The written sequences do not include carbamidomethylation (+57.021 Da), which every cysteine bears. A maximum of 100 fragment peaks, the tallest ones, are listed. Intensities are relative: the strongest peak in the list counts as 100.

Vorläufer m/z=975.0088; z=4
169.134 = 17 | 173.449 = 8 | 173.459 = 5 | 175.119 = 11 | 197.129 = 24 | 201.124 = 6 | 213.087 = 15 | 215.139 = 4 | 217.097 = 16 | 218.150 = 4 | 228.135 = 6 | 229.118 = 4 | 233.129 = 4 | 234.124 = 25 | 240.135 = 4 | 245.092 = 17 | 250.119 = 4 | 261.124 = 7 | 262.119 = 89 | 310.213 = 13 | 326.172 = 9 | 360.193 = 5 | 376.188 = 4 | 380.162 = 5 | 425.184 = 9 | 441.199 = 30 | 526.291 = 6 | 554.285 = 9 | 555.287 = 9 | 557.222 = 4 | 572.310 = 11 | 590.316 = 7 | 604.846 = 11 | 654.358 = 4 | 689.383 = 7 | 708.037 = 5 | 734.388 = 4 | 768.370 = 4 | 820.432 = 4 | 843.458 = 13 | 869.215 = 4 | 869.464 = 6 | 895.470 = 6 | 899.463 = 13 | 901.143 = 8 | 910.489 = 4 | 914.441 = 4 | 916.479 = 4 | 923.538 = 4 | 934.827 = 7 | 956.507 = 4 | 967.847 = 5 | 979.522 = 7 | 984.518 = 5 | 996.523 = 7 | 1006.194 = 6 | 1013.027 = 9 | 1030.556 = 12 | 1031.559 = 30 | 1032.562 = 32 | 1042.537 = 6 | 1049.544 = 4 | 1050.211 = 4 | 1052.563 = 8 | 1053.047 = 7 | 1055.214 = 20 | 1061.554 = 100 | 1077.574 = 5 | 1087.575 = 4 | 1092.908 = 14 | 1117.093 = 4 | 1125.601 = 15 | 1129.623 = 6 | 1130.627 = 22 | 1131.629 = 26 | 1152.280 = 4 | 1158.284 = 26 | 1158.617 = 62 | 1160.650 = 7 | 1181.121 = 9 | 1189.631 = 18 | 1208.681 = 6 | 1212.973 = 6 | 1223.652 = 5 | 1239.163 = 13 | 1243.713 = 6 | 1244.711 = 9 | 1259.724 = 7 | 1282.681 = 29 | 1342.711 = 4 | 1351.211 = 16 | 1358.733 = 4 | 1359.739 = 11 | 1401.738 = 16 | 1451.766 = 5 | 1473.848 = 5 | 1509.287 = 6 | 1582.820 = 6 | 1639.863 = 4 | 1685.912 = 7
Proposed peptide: FNYPVIFDVTHSVQKPGGLGTATSGDREYVYPLLR
Probability: 0.99
Formula: C179H270N46O52 | Precursor error: +4.2 ppm | Neutral mass: 3896.006 Da | Stretches of unproven order: F1-N2, P4-V5, G18-L19, G20-T21, A22-D26, R27-E28, Y29-L34
Fragment ions: 175.119 [y1 +R]; 923.538 [y7]; 1208.681 [y9 +RE]; 604.846 [y9++]; 1639.863 [y14]; 820.432 [y14++]; 899.463 [y16++ +GT]; 984.518 [y18++ +GL]; 1013.027 [y19++ +G]; 1061.554 [y20++ +P]; 708.037 [y20+++]; 1125.601 [y21++ +K]; 1189.631 [y22++ +Q]; 1239.163 [y23++ +V]; 1282.681 [y24++ +S]; 1351.211 [y25++ +H]; 901.143 [y25+++]; 1401.738 [y26++ +T]; 934.827 [y26+++]; 967.847 [y27+++ +V]; 1006.194 [y28+++ +D]; 1055.214 [y29+++ +F]; 1092.908 [y30+++ +I]; 1158.284 [y32+++ +PV]; 262.119 [b2 +FN]; 425.184 [b3 +Y]; 734.388 [b6 +PVI]; 1053.047 [y20-NH3++]; 1117.093 [y21-NH3++]; 1181.121 [y22-NH3++]; 245.092 [b2-NH3]; 234.124 [a2]; 169.134 [int(PV-CO)]; 197.129 [int(PV)]; 201.124 [int(VT)]; 228.135 [int(VQ)]; 233.129 [int(YP-CO)]; 261.124 [int(YP)]; 310.213 [int(PVI)]; 360.193 [int(YPV)]; 376.188 [int(IFD)]; 572.310 [int(PVIFD)]; 1158.617 [y32+++ isotope]

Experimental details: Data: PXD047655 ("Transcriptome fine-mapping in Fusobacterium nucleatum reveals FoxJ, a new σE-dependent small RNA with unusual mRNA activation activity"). Sample source (organism): Fusobacterium nucleatum subsp. nucleatum ATCC 23726. Recorded for this sample: strain: ATCC 23726; material: cells; genome: NZ_CP028109.1. Protease: trypsin. Mass spectrometer: Orbitrap Fusion. Fragmentation method: HCD.